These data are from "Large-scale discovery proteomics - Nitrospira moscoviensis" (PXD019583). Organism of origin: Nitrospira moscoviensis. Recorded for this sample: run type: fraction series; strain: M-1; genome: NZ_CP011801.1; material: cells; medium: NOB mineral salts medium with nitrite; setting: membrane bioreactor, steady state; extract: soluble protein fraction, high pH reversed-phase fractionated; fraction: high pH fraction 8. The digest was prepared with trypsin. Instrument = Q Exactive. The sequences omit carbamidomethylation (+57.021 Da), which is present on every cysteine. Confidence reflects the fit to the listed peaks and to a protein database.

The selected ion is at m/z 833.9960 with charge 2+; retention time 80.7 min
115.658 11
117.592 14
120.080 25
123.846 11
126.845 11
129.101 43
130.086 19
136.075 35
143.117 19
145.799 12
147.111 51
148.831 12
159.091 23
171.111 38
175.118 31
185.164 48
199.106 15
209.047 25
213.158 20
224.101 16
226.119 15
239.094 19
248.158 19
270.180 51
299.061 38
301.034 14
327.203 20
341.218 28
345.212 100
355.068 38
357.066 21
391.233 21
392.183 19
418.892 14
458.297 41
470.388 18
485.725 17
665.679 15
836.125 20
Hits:
* GLVAWDKVNLILPTK	99%
Modified residues: none
Mass error: -2.6 ppm
Share of listed intensity explained: 53%
Cleavages seen: 7 of 14
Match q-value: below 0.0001
Protein match: Uncharacterized protein (NITMOv2_3585, A0A0K2GH91)
Protein positions: 36-50
Organism: Nitrospira moscoviensis
Interpreted peaks: {"129.101": "y1-H2O", "130.086": "y1-NH3", "143.117": "a2", "147.111": "y1", "159.091": "Imm-W", "171.111": "b2", "185.164": "int(LV-CO)", "199.106": "int(PT)", "213.158": "int(LV)", "248.158": "y2", "270.180": "b3", "327.203": "y3-H2O", "341.218": "b4", "345.212": "y3", "458.297": "y4"}